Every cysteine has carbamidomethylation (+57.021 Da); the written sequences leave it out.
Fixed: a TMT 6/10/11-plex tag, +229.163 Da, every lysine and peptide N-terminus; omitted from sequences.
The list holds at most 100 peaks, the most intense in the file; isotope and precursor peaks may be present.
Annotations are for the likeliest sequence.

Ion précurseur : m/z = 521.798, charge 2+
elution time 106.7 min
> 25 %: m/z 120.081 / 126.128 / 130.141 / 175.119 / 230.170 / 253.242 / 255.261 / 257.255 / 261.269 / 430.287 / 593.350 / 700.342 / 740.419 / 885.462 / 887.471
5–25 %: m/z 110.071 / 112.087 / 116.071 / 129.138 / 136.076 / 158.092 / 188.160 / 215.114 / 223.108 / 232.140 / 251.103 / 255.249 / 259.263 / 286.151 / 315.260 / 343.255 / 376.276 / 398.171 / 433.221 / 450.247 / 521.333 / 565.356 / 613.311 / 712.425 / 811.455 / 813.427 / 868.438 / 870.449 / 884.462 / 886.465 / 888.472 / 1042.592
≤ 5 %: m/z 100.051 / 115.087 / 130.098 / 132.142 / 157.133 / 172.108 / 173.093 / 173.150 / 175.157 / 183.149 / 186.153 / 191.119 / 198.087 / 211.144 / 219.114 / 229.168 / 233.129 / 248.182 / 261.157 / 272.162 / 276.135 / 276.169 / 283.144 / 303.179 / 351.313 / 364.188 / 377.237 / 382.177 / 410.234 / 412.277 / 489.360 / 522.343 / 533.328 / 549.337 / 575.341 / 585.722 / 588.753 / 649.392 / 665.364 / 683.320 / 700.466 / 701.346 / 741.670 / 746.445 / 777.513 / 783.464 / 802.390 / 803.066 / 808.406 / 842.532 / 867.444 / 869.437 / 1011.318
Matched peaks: 175.119 (y1) | 232.140 (y2) | 303.179 (y3) | 450.247 (y4) | 613.311 (y5) | 700.342 (y6) | 343.255 (b1) | 430.287 (b2) | 593.350 (b3) | 740.419 (b4) | 811.455 (b5) | 158.092 (y1-NH3) | 215.114 (y2-NH3) | 286.151 (y3-NH3) | 433.221 (y4-NH3) | 683.320 (y6-NH3) | 412.277 (b2-H2O) | 575.341 (b3-H2O) | 315.260 (a1) | 565.356 (a3) | 712.425 (a4) | 783.464 (a5) | 1042.592 (precursor) | 276.135 (internal FAG) | 382.177 (internal YFA) | 398.171 (internal SYF) | 112.087 (imm(R-NH3)) | 120.081 (imm(F)) | 136.076 (imm(Y)) | 230.170 (cleaved tag) | 126.128 (reporter ion) | 129.138 (reporter ion) | 130.141 (reporter ion) | 701.346 (y6 13C)
Candidate sequences:
- LSYFAGR (99%)
Mods: only the fixed ones; Formula: C46[13C]4H76N11[15N]O12; Monoisotopic mass: 1041.5810 Da; Share of listed intensity explained: 45%; Stretches of unproven order: none

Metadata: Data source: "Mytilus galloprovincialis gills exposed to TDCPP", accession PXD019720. Sample from Mytilus galloprovincialis. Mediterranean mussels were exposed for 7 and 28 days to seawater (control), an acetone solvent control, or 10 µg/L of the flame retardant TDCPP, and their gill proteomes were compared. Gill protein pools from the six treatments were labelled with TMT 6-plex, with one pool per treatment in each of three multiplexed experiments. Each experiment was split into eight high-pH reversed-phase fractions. The sample: run type: fraction series; material: gills; mixed conditions: control, solvent control (acetone) and TDCPP 10 µg/L at 7 and 28 days; extract: high pH reversed-phase peptide fraction; fraction: fraction 7. Digest: trypsin. Acquisition was done on LTQ Orbitrap Elite.